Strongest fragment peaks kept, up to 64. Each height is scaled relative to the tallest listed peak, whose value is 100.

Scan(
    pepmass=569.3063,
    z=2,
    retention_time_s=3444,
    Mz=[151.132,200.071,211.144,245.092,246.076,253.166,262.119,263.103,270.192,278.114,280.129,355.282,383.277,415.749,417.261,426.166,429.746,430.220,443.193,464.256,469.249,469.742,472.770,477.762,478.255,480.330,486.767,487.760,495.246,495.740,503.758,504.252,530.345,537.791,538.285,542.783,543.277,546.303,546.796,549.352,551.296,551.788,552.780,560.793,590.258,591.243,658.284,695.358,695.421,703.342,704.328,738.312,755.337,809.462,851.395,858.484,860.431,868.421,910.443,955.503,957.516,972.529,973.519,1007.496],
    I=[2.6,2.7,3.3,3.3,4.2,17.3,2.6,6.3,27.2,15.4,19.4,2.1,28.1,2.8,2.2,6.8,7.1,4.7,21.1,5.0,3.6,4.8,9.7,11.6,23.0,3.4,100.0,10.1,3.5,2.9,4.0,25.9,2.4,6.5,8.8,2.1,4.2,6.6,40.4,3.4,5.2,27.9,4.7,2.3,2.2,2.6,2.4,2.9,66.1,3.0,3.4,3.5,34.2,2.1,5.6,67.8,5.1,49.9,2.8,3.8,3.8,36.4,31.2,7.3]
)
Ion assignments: 280.13 = y(2); 443.19 = y(3); 658.28 = y(5); 755.34 = y(6); 868.42 = y(7); 270.19 = b(2); 383.28 = b(3); 480.33 = b(4); 695.42 = b(6); 858.48 = b(7); 429.75 = b(7)^2; 972.53 = b(8); 486.77 = b(8)^2; 262.12 = y(2)-H2O; 263.10 = y(2)-NH3; 426.17 = y(3)-NH3; 738.31 = y(6)-NH3; 851.40 = y(7)-NH3; 1007.50 = y(8)-NH3; 503.76 = y(8)-H2O^2; 504.25 = y(8)-NH3^2; 253.17 = b(2)-NH3; 549.35 = b(5)-H2O; 955.50 = b(8)-NH3; 477.76 = b(8)-H2O^2; 478.26 = b(8)-NH3^2; 355.28 = a(3); 560.79 = prec-NH3^2; 211.14 = internal LP; 278.11 = internal YN; 590.26 = internal PSQYN
Putative IDs: {"IRLPSQYNF": "99%"}
Mods: none
Molecular formula: C53H80N14O14
Share of listed intensity explained: 73%
Bonds covered: 6 of 8
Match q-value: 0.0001

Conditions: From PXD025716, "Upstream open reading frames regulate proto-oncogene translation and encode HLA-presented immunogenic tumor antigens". Sample: Homo sapiens. The peptides under study were measured in the absence of a protease digestion step. The fragmentation method was CID.